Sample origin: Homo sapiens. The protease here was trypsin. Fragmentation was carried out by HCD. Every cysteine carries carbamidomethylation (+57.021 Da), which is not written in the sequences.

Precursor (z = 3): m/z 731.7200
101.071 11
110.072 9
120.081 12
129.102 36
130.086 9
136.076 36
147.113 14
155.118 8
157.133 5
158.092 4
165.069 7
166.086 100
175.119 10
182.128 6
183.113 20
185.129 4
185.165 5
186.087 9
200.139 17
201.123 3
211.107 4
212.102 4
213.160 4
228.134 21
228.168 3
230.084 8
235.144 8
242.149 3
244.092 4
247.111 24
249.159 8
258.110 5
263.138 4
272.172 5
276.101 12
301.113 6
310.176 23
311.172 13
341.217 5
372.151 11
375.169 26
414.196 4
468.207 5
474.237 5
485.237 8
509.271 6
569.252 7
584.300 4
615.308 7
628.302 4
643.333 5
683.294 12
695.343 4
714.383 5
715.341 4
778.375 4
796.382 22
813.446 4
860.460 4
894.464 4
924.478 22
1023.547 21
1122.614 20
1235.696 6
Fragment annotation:
147.113 y1
310.176 y2
569.252 y5
683.294 y6
796.382 y7
924.478 y8
1023.547 y9
1122.614 y10
1235.696 y11
860.460 y16++
247.111 b2
375.169 b3
474.237 b4
129.102 y1-H2O
130.086 y1-NH3
778.375 y7-H2O
183.113 b2-CH4SO
311.172 b3-CH4SO
894.464 b9-CH4SO
258.110 internal ADA
301.113 internal NAD
341.217 internal QVL
372.151 internal NADA
414.196 internal LNAD
101.071 imm(Q)
136.076 imm(Y)
Rank 1: VM(ox)QVLNADAIVVKLNSGDYK - very likely
Elemental formula: C96H161N25O31S; Theoretical neutral mass: 2192.1511 Da; Error: -5.9 ppm; Bonds covered: 12 of 19; Protein match: Staphylococcal nuclease domain-containing protein 1 (SND1, Q7KZF4); Position in protein: 347-366